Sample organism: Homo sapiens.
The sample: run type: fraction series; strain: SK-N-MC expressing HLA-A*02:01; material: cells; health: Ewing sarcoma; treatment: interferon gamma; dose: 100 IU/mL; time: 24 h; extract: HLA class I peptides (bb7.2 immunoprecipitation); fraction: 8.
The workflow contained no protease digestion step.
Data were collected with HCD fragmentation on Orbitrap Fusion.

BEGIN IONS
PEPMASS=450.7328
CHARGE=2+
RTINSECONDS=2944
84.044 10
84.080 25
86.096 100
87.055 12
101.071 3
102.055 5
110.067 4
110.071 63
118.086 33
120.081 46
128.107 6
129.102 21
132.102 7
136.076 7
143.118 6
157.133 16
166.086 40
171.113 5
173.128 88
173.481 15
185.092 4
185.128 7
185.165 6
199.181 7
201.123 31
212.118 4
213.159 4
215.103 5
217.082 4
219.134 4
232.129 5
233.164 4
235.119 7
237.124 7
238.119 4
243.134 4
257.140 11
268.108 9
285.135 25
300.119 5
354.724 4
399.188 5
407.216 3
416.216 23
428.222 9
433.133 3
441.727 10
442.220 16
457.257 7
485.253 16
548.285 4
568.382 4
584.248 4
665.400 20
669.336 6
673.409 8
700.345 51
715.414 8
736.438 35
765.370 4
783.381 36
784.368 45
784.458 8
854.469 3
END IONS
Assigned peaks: 118.086 y1 +V, 232.129 y2 +N, 416.216 y4 +PS, 700.345 y6 +FH, 407.216 y7++ +L, 201.123 b2 +SL, 485.253 b4 +FH, 669.336 b6 +PS, 783.381 b7 +N, 215.103 y2-NH3, 399.188 y4-NH3, 765.370 b7-H2O, 173.128 a2, 457.257 a4, 441.727 precursor-H2O++, 442.220 precursor-NH3++, 185.092 int(PS), 235.119 int(HP), 257.140 int(FH-CO), 285.135 int(FH), 86.096 L/I immonium, 87.055 N immonium, 110.071 H immonium, 120.081 F immonium
Best candidate: SLFHPSNV, 95%
PTMs: none | Elemental formula: C41H61N11O12 | Mass error: +1.0 ppm | Intensity explained: 61% | Backbone bonds with an ion: 5 of 7 | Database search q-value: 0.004 | Source protein: Disintegrin and metalloproteinase domain-containing protein 17 (ADAM17, P78536) | Position in protein: 706-713 | Neutral mass: 899.451 Da | Order not fixed by the main ion series: F3-H4, P5-S6